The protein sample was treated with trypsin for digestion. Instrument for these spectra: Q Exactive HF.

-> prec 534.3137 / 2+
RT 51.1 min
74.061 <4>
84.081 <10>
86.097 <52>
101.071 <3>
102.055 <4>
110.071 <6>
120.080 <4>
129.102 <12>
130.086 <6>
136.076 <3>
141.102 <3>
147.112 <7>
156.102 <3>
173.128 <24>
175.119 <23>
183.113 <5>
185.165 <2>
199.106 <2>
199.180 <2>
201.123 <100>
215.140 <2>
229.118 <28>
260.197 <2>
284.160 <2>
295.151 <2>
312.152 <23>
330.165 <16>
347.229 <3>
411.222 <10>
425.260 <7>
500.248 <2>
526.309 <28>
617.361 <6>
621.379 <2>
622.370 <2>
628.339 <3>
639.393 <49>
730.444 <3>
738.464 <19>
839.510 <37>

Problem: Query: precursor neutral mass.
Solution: Result 1066.613 Da; calc: (m/z − 1.00728) × 2.

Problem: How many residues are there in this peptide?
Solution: 9 residues.

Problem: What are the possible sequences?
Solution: DITVLTLHR
Est. probability: 0.99
Competing matches: none in contention

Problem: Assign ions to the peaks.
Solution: 74.061 immonium T | 86.097 immonium L/I | 110.071 immonium H | 175.119 y1 | 201.123 a2 | 215.140 int(IT) | 229.118 b2 | 295.151 y2-NH3 | 312.152 b3-H2O | 330.165 b3 | 411.222 b4-H2O | 425.260 y3 | 526.309 y4 | 621.379 y5-H2O | 622.370 y5-NH3 | 639.393 y5 | 738.464 y6 | 839.510 y7
Further peaks fit a co-eluting peptide: DRLDKELIGNVSLK, 3+, precursor 533.97. Ions: 147.112 y1 | 260.197 y2 | 347.229 y3 | 500.248 b4 | 617.361 y6 | 628.339 b5 | 730.444 y7